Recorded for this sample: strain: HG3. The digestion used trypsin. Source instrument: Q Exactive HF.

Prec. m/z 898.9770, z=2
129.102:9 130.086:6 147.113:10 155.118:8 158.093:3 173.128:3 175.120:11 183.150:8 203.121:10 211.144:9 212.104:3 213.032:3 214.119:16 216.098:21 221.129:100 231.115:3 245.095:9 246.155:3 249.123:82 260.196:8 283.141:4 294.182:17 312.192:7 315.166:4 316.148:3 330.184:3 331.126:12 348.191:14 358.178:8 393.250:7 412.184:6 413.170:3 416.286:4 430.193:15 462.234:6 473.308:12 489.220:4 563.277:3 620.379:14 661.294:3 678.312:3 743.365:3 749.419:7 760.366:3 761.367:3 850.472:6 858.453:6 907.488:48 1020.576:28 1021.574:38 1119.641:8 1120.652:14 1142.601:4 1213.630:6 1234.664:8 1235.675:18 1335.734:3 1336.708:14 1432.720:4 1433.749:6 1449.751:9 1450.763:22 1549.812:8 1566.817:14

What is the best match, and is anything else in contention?
TFVNTDVIGTEFGGVLK
Match confidence: high

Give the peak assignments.
| m/z | ion |
|---|---|
| 147.113 | y1 +K |
| 260.196 | y2 +L |
| 416.286 | y4 +GV |
| 473.308 | y5 +G |
| 620.379 | y6 +F |
| 749.419 | y7 +E |
| 850.472 | y8 +T |
| 907.488 | y9 +G |
| 1020.576 | y10 +I |
| 1119.641 | y11 +V |
| 1234.664 | y12 +D |
| 1335.734 | y13 +T |
| 1449.751 | y14 +N |
| 249.123 | b2 +TF |
| 348.191 | b3 +V |
| 462.234 | b4 +N |
| 563.277 | b5 +T |
| 678.312 | b6 +D |
| 129.102 | y1-H2O |
| 130.086 | y1-NH3 |
| 1432.720 | y14-NH3 |
| 231.115 | b2-H2O |
| 330.184 | b3-H2O |
| 221.129 | a2 |
| 214.119 | internal VN |
| 216.098 | internal NT |
| 315.166 | internal VNT |
| 316.148 | internal TDV |
| 331.126 | internal NTD |
| 430.193 | internal VNTD |

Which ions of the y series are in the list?
y1, y2, y4, y5, y6, y7, y8, y9, y10, y11, y12, y13 and y14.